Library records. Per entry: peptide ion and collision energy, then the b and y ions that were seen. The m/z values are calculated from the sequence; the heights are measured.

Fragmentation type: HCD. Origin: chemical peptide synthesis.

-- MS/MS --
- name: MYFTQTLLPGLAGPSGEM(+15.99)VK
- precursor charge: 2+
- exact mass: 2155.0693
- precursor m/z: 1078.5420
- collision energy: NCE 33
(246.181,3) [y2]
(295.111,24) [b2]
(393.217,3) [y3]
(442.180,9) [b3]
(543.227,4) [b4]
(579.281,4) [y5]
(763.365,12) [y7]
(772.333,4) [b6]
(820.387,25) [y8]
(885.417,5) [b7]
(891.424,15) [y9]
(1004.508,4) [y10]
(1061.530,8) [y11]
(1158.582,100) [y12]
(1271.666,22) [y13]
(1384.750,4) [y14]
(1485.798,4) [y15]

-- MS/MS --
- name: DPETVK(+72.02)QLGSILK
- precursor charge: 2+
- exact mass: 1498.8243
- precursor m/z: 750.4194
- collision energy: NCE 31
(147.113,41) [y1]
(213.087,70) [b2]
(260.197,37) [y2]
(342.130,59) [b3]
(371.685,1) [b6++]
(373.281,8) [y3]
(379.742,1) [y7++]
(435.714,1) [b7++]
(443.177,41) [b4]
(460.313,18) [y4]
(479.800,5) [y8++]
(492.256,1) [b8++]
(517.334,51) [y5]
(520.767,1) [b9++]
(529.334,3) [y9++]
(542.246,16) [b5]
(564.283,1) [b10++]
(579.858,2) [y10++]
(630.419,45) [y6]
(644.380,1) [y11++]
(677.367,1) [b12++]
(692.906,11) [y12++]
(742.362,27) [b6]
(758.477,42) [y7]
(870.420,9) [b7]
(958.593,100) [y8]
(983.504,4) [b8]
(1040.526,3) [b9]
(1057.662,49) [y9]
(1127.558,2) [b10]
(1158.709,54) [y10]
(1240.642,1) [b11]
(1287.752,21) [y11]
(1353.726,1) [b12]

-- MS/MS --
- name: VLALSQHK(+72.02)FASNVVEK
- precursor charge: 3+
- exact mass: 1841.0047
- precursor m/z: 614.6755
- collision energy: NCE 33
(147.113,54) [y1]
(213.160,79) [b2]
(276.155,33) [y2]
(284.197,22) [b3]
(338.187,6) [y6++]
(375.219,23) [b7++]
(375.224,23) [y3]
(588.335,5) [y5]
(615.828,34) [y10++]
(675.367,17) [y6]
(723.373,46) [y12++]
(746.404,15) [y7]
(779.915,31) [y13++]
(815.433,100) [y14++]
(871.975,29) [y15++]
(893.473,41) [y8]
(1093.589,27) [y9]
(1230.648,18) [y10]
(1445.738,5) [y12]

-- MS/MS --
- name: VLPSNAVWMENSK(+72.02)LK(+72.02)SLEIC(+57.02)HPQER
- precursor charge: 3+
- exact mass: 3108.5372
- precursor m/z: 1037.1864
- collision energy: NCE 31
(175.119,25) [y1]
(213.160,49) [b2]
(304.162,2) [y2]
(529.273,100) [y4]
(666.332,13) [y5]
(826.362,5) [y6]
(891.464,6) [y13++]
(992.002,10) [y15++]
(1021.535,3) [b17++]
(1068.489,2) [y8]
(1291.143,2) [b21++]

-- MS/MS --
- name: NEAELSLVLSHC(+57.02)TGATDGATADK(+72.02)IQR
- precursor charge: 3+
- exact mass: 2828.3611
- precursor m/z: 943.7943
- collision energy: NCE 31
(175.119,36) [y1]
(244.093,100) [b2]
(303.178,21) [y2]
(315.130,62) [b3]
(416.262,11) [y3]
(444.173,48) [b4]
(452.248,7) [y7++]
(487.767,1) [y8++]
(516.278,1) [y9++]
(557.257,8) [b5]
(597.312,5) [b11++]
(616.378,26) [y4]
(624.315,1) [y11++]
(644.289,7) [b6]
(727.851,2) [b13++]
(731.405,33) [y5]
(757.373,6) [b7]
(802.442,31) [y6]
(842.404,1) [b16++]
(856.441,5) [b8]
(903.489,53) [y7]
(928.428,4) [b18++]
(963.947,6) [b19++]
(969.525,4) [b9]
(974.527,15) [y8]
(1031.548,47) [y9]
(1037.005,2) [y19++]
(1146.575,29) [y10]
(1193.616,16) [b11]
(1207.561,1) [b23++]
(1247.623,27) [y11]
(1258.126,3) [y23++]
(1318.660,4) [y12]
(1328.132,2) [b25++]
(1375.681,9) [y13]
(1476.729,13) [y14]
(1511.716,1) [b14]
(1582.753,1) [b15]
(1683.801,1) [b16]

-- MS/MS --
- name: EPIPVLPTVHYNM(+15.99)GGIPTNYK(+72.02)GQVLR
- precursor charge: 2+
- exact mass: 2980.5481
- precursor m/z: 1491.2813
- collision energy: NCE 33
(175.119,33) [y1]
(536.308,11) [b5]
(572.352,15) [y5]
(1083.620,16) [b10]
(1167.089,16) [y20++]
(1223.631,11) [y21++]
(1247.674,100) [y10]
(1321.692,26) [y23++]
(1474.801,36) [y13]

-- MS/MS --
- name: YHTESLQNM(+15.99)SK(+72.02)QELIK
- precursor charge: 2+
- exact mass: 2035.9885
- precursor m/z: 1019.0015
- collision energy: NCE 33
(147.113,12) [y1]
(260.197,9) [y2]
(301.130,100) [b2]
(373.281,7) [y3]
(402.177,19) [b3]
(502.324,8) [y4]
(531.220,8) [b4]
(618.252,5) [b5]
(630.382,6) [y5]
(731.336,9) [b6]
(830.498,3) [y6]
(832.865,3) [b13++]
(859.394,9) [b7]
(917.530,8) [y7]
(937.470,4) [y15++]
(973.437,6) [b8]
(1178.609,6) [y9]
(1207.505,4) [b10]
(1306.667,3) [y10]
(1419.751,4) [y11]
(1736.874,7) [y14]

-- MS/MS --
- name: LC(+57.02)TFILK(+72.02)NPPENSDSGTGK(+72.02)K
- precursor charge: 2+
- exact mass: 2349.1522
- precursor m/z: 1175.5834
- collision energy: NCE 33
(404.250,3) [y3]
(562.320,5) [y5]
(644.804,4) [y12++]
(649.352,13) [y6]
(764.378,3) [y7]
(851.411,5) [y8]
(965.453,7) [y9]
(1094.496,3) [y10]
(1191.549,16) [y11]
(1288.602,100) [y12]
(1402.645,18) [y13]
(1602.761,5) [y14]
(1715.845,6) [y15]

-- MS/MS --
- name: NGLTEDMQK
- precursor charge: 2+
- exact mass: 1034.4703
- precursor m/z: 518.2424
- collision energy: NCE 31
(147.113,53) [y1]
(172.072,75) [b2]
(261.123,1) [y4++]
(275.171,20) [y2]
(285.156,50) [b3]
(376.168,9) [y6++]
(386.203,8) [b4]
(406.212,25) [y3]
(432.710,1) [y7++]
(521.239,38) [y4]
(630.273,3) [b6]
(650.281,21) [y5]
(751.329,100) [y6]
(761.313,3) [b7]
(864.413,17) [y7]
(889.372,1) [b8]
(921.435,10) [y8]

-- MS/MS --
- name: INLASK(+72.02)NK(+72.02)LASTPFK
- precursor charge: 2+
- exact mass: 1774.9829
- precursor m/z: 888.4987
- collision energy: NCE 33
(147.113,14) [y1]
(228.134,100) [b2]
(294.181,8) [y2]
(341.218,35) [b3]
(382.221,1) [y7++]
(391.234,57) [y3]
(412.255,6) [b4]
(492.282,14) [y4]
(499.287,8) [b5]
(579.314,20) [y5]
(639.359,3) [y10++]
(650.351,31) [y6]
(682.875,2) [y11++]
(699.404,3) [b6]
(763.435,25) [y7]
(963.551,16) [y8]
(1013.563,6) [b8]
(1077.594,37) [y9]
(1277.710,18) [y10]
(1364.742,57) [y11]
(1435.779,38) [y12]
(1548.863,13) [y13]

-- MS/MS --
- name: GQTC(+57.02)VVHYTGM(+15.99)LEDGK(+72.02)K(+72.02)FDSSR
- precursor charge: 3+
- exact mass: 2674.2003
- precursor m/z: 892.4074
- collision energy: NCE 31
(175.119,26) [y1]
(186.087,66) [b2]
(262.151,17) [y2]
(287.135,16) [b3]
(306.143,1) [y5++]
(349.183,75) [y3]
(406.201,8) [y6++]
(464.210,68) [y4]
(506.259,11) [y7++]
(523.740,1) [b9++]
(534.770,4) [y8++]
(592.283,2) [y9++]
(611.278,100) [y5]
(645.302,1) [b6]
(656.804,1) [y10++]
(713.346,4) [y11++]
(746.832,3) [b13++]
(782.361,1) [b7]
(811.394,97) [y6]
(832.856,2) [b15++]
(932.914,1) [b16++]
(947.430,2) [y15++]
(1011.511,13) [y7]
(1015.960,6) [y16++]
(1032.972,1) [b17++]
(1065.494,11) [y17++]
(1068.532,57) [y8]
(1103.494,10) [b10]
(1183.559,72) [y9]
(1195.044,3) [y19++]
(1312.602,30) [y10]
(1425.686,6) [y11]
(1492.656,1) [b13]
(1629.742,1) [y13]
(1664.704,5) [b15]
(1730.790,2) [y14]

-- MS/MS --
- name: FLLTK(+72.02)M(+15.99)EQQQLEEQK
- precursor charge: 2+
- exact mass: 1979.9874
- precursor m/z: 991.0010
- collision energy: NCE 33
(147.113,27) [y1]
(261.160,100) [b2]
(275.171,22) [y2]
(374.244,15) [b3]
(404.214,25) [y3]
(475.292,12) [b4]
(533.257,44) [y4]
(646.341,38) [y5]
(675.408,7) [b5]
(753.859,8) [y11++]
(774.399,20) [y6]
(902.458,15) [y7]
(1030.516,20) [y8]
(1079.544,7) [b8]
(1159.559,37) [y9]
(1306.594,32) [y10]
(1506.710,11) [y11]
(1607.758,15) [y12]
(1720.842,9) [y13]

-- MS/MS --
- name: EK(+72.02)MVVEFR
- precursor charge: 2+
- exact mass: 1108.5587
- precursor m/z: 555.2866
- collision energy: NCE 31
(175.119,58) [y1]
(322.187,49) [y2]
(325.187,2) [y5++]
(330.166,40) [b2]
(451.230,40) [y3]
(461.206,9) [b3]
(490.765,5) [y7++]
(550.298,56) [y4]
(649.367,53) [y5]
(659.343,18) [b5]
(780.407,100) [y6]
(980.523,2) [y7]

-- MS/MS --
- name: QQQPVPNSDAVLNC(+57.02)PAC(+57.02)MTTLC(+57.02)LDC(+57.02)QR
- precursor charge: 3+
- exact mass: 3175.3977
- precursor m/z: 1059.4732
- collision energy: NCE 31
(175.119,47) [y1]
(257.124,23) [b2]
(303.178,14) [y2]
(385.183,29) [b3]
(463.208,62) [y3]
(482.721,3) [y7++]
(533.244,13) [y8++]
(578.235,35) [y4]
(581.304,100) [b5]
(678.357,3) [b6]
(691.319,36) [y5]
(792.400,2) [b7]
(813.349,48) [y13++]
(851.350,73) [y6]
(879.432,1) [b8]
(893.364,13) [y14++]
(964.434,48) [y7]
(1056.462,8) [y17++]
(1065.482,59) [y8]
(1065.496,59) [b10]
(1149.494,4) [y19++]
(1164.564,28) [b11]
(1166.529,51) [y9]
(1297.570,28) [y10]
(1298.558,36) [y22++]
(1391.691,8) [b13]
(1457.600,14) [y11]
(1524.677,1) [y26++]
(1528.637,4) [y12]
(1551.722,12) [b14]
(1625.690,38) [y13]
(1899.764,10) [y15]